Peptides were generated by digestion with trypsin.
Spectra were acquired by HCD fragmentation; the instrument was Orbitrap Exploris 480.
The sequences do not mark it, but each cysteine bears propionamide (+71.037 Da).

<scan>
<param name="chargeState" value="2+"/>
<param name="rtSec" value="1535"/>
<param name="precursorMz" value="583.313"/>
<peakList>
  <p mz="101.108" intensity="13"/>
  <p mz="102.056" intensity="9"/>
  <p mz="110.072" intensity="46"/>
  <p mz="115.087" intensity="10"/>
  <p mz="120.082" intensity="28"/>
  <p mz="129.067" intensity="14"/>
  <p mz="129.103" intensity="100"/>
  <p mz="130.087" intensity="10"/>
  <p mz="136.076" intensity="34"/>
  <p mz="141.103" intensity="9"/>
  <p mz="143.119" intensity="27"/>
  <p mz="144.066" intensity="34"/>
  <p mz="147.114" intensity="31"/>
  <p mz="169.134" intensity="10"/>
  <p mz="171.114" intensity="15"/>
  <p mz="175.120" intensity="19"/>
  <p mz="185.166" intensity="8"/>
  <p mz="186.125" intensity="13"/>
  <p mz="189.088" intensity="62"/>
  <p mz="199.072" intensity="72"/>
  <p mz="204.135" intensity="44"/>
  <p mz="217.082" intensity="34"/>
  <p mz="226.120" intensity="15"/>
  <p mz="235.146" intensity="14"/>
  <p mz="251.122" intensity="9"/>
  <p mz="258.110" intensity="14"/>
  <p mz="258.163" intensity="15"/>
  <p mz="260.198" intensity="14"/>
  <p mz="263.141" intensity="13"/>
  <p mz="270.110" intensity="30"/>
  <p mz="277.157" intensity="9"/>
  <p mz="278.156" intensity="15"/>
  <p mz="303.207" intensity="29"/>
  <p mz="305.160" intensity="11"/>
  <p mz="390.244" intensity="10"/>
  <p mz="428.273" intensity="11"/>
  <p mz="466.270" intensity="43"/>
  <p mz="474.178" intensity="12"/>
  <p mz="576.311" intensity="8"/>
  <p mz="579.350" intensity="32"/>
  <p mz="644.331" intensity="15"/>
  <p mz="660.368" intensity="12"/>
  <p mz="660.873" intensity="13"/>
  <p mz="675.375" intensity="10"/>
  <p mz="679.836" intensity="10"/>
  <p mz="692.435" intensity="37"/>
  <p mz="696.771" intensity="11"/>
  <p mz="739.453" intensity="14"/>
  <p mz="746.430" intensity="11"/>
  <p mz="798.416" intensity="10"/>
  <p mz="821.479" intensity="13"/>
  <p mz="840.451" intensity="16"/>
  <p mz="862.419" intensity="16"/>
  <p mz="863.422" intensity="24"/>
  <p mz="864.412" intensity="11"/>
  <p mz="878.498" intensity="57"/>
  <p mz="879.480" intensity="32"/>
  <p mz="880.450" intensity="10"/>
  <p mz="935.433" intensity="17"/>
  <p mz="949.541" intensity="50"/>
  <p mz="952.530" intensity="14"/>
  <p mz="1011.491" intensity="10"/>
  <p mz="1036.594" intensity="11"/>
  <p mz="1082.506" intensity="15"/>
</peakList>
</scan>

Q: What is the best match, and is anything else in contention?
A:
1) DTAGEIIYVGK | 99%

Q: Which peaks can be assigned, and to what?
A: 101.108 (immonium K), 102.056 (immonium E), 129.067 (internal AG), 129.103 (y1-H2O), 130.087 (y1-NH3), 136.076 (immonium Y), 147.114 (y1), 186.125 (y2-H2O), 189.088 (a2), 199.072 (b2-H2O), 204.135 (y2), 217.082 (b2), 235.146 (internal YV-CO), 258.110 (internal AGE), 263.141 (internal YV), 270.110 (b3-H2O), 277.157 (internal IY), 303.207 (y3), 466.270 (y4), 474.178 (b5), 579.350 (y5), 692.435 (y6), 821.479 (y7), 863.422 (b8), 878.498 (y8), 949.541 (y9)